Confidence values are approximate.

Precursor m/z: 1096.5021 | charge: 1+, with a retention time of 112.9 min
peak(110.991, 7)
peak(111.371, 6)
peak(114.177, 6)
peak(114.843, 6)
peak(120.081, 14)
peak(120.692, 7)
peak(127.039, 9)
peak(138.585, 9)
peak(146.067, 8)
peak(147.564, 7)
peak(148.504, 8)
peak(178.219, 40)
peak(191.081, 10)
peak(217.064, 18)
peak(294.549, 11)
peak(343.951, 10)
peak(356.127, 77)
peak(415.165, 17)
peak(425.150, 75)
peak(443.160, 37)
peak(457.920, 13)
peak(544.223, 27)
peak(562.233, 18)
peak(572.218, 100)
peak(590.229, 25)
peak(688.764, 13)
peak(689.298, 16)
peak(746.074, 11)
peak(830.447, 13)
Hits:
1) [-17.0265]-QPM[+15.9949]SFVLEF: 99%
Mods: cyclisation to pyroglutamate on the N-terminus and oxidation on M3; Elemental formula: C52H73N9O15S; Calculated mass: 1095.4947 Da; Cleavages seen: 4 of 8; Residues whose order the peaks leave open: Q1-M3, L7-F9
Fragment assignments:
356.127: b3
443.160: b4
590.229: b5
689.298: b6
425.150: b4-H2O
572.218: b5-H2O
415.165: a4
562.233: a5
120.081: immonium F

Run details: Sampled organism(s): Homo sapiens. Sample conditions: extract: HLA-I bound peptides (immunoprecipitation). No protease was added before measurement. The instrument in this experiment was Orbitrap Fusion Lumos; ions were fragmented by HCD.